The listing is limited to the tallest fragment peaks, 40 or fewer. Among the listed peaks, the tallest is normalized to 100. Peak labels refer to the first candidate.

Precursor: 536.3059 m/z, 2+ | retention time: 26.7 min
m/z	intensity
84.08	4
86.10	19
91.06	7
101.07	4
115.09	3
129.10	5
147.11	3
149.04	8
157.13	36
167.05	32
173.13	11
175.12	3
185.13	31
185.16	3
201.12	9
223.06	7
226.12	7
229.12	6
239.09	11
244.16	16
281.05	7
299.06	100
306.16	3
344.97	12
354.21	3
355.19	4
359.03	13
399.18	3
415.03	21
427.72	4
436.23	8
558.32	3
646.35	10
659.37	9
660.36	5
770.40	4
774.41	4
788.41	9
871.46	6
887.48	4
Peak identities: [(147.11, "y1"), (244.16, "y2"), (558.32, "y5"), (659.37, "y6"), (788.41, "y7"), (887.48, "y8"), (185.13, "b2"), (129.10, "y1-H2O"), (354.21, "y3-H2O"), (355.19, "y3-NH3"), (770.40, "y7-H2O"), (157.13, "a2"), (84.08, "imm(K-NH3)"), (86.10, "imm(L/I)"), (101.07, "imm(Q)")]
Candidate: ALVETSVQPK
Match confidence: good, 90%
Modified residues: none
Theoretical neutral mass: 1070.5972 Da
Cleavages seen: 6 of 9
Species: Nitrospira moscoviensis
Residues whose order the peaks leave open: A1-L2, S6-Q8

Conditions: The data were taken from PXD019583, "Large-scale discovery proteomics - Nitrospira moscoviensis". Derived from Nitrospira moscoviensis. Sample details: run type: fraction series; strain: M-1; genome: NZ_CP011801.1; material: cells; medium: NOB mineral salts medium with nitrite; setting: membrane bioreactor, steady state; extract: soluble protein fraction, high pH reversed-phase fractionated; fraction: high pH fraction 2. Digested with trypsin. The instrument used was Q Exactive.